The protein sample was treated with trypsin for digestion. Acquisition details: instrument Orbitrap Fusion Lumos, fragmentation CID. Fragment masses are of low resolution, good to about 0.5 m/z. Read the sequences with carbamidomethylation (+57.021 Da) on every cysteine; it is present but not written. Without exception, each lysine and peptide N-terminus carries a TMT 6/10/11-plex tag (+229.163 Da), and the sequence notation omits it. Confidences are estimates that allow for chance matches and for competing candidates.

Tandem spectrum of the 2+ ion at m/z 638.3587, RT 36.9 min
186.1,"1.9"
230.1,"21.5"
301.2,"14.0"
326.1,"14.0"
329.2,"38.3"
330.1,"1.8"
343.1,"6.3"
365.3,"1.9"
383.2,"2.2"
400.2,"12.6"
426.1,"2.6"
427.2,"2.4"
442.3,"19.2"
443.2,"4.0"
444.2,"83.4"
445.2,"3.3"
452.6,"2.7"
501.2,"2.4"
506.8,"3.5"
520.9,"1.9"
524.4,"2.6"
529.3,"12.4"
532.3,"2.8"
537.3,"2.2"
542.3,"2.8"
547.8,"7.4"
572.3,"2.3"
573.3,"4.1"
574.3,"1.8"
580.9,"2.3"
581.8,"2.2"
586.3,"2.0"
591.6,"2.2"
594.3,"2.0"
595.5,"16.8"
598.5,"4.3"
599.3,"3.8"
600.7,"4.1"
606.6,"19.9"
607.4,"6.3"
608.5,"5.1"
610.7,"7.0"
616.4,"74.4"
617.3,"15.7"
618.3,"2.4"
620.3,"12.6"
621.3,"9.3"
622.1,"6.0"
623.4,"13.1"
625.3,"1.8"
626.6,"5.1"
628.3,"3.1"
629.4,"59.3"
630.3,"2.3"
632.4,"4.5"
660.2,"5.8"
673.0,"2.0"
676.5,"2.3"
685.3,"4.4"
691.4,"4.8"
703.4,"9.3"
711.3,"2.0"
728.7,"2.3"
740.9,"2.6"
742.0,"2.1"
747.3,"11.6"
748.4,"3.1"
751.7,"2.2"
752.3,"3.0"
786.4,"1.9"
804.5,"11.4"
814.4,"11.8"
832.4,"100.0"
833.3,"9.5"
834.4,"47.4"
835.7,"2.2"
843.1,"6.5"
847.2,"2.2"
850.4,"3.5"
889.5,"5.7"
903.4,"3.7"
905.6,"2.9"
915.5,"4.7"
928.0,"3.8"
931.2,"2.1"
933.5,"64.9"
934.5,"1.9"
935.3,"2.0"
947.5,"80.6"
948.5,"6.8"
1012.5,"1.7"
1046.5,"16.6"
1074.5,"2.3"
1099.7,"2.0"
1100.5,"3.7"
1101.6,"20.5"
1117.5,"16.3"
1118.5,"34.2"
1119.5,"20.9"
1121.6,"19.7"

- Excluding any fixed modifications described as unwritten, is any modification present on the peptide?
  No, none to report.

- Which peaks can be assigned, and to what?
  - y3, 343.1
- y4, 444.2
- y5, 573.3
- y6, 660.2
- y7, 747.3
- y8, 834.4
- y9, 947.5
- b1, 329.2
- b2, 442.3
- b3, 529.3
- b4, 616.4
- b5, 703.4
- b6, 832.4
- b7, 933.5
- b9, 1101.6
- y3-NH3, 326.1
- b4-H2O, 598.5
- b5-H2O, 685.3
- b6-H2O, 814.4
- b7-H2O, 915.5
- b8-H2O, 1012.5
- a1, 301.2
- a6, 804.5
- precursor-H2O++, 629.4
- b2 M+1, 443.2
- y4 M+1, 445.2
- y5 M+1, 574.3
- b4 M+1, 617.3
- y7 M+1, 748.4
- b6 M+1, 833.3
- b7 M+1, 934.5
- y9 M+1, 948.5

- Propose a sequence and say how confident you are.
  VLSSSETPAR
Certainty: 0.99

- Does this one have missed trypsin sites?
  No missed cleavages.